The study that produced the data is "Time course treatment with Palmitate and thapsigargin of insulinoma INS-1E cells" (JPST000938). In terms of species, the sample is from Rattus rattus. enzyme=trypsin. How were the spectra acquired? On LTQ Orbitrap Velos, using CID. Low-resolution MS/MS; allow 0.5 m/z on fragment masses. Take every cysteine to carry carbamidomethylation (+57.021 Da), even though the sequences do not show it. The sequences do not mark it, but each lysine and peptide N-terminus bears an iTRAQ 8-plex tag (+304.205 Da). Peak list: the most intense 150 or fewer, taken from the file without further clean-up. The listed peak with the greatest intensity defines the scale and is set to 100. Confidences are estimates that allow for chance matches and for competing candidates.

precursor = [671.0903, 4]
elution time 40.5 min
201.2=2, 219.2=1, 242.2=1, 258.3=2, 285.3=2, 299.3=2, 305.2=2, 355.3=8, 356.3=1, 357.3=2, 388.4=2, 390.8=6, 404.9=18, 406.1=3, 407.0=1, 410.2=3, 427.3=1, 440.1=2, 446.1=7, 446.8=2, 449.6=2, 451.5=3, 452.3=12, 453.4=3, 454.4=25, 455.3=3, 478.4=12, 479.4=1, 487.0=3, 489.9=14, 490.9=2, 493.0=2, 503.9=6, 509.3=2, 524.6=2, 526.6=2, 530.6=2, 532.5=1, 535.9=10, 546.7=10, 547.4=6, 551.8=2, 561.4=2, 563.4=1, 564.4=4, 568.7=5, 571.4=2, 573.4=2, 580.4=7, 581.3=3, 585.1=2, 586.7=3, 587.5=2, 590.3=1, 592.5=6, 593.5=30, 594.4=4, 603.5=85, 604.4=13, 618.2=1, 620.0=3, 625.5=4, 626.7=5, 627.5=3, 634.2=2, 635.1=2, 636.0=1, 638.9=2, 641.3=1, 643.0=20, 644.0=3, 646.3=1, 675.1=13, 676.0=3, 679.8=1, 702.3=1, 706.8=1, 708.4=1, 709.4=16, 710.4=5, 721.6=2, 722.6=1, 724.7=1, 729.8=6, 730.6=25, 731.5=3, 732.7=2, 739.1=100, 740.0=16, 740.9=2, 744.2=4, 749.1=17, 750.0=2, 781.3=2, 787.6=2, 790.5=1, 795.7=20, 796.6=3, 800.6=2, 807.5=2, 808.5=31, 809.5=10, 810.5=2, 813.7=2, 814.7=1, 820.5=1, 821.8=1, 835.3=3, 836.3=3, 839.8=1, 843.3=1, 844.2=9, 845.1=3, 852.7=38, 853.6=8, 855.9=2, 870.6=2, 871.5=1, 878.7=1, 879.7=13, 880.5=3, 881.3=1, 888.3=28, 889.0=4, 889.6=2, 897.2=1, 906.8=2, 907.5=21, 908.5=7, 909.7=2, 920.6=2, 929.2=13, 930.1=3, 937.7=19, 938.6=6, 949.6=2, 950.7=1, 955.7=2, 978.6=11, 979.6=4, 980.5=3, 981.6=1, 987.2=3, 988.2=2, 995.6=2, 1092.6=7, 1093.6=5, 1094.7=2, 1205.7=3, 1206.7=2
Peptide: M[Oxidation]QEVVANLQYDDGSGM[Oxidation]KR
ID confidence: secure, 99%
Modifications: oxidation on M1 and oxidation on M16
Elemental formula: C98[13C]14H185N31[15N]2O38S2
Calculated monoisotopic mass: 2680.3410 Da
Explained intensity: 61%
Bonds covered: 12 of 17
Precursor neutral mass: 2680.332 Da
Order taken from the database: G13-R18
Peak assignments:
y6²⁺: 478.4
y7²⁺: 535.9
y8²⁺: 593.5
y9²⁺: 675.1
y10²⁺: 739.1
y11²⁺: 795.7
y12²⁺: 852.7
y13²⁺: 888.3
y14²⁺: 937.7
y15²⁺: 987.2
b1: 452.3
b2: 580.4
b3: 709.4
b3²⁺: 355.3
b4: 808.5
b4²⁺: 404.9
b5: 907.5
b5²⁺: 454.4
b6: 978.6
b6²⁺: 489.9
b7: 1092.6
b8: 1205.7
b8²⁺: 603.5
b10²⁺: 749.1
b1 13C: 453.4
b2 13C: 581.3
b3 13C: 710.4
b4 13C: 809.5
b5 13C: 908.5
b6 13C: 979.6
b7 13C: 1093.6
b8 13C: 1206.7